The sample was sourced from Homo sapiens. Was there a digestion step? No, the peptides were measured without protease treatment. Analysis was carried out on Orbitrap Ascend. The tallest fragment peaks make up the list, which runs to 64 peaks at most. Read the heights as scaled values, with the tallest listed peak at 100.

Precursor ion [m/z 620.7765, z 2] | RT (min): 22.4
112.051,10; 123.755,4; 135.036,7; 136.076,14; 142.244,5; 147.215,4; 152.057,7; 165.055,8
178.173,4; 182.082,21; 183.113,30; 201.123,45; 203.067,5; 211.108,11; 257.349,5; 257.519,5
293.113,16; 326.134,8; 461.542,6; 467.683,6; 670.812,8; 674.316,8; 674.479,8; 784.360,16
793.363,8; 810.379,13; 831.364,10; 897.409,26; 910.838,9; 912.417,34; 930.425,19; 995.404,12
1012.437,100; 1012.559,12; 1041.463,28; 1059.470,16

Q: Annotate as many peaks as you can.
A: 182.08 (y1 +Y); 810.38 (y6); 897.41 (y7 +S); 1012.44 (y8 +D); 674.32 (b6); 930.43 (b8 +QQ); 1059.47 (b9 +E); 293.11 (y2-H2O); 793.36 (y6-NH3); 995.40 (y8-NH3); 211.11 (b2-H2O); 326.13 (b3-H2O); 784.36 (b7-H2O); 912.42 (b8-H2O); 1041.46 (b9-H2O); 201.12 (a2); 203.07 (internal DS); 136.08 (imm. Y)

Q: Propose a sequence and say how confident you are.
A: EVDSSRQQEY, 99%

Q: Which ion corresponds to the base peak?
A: m/z 1012.437 is due to y8, that is, the last 8 residues (DSSRQQEY), charge 1+.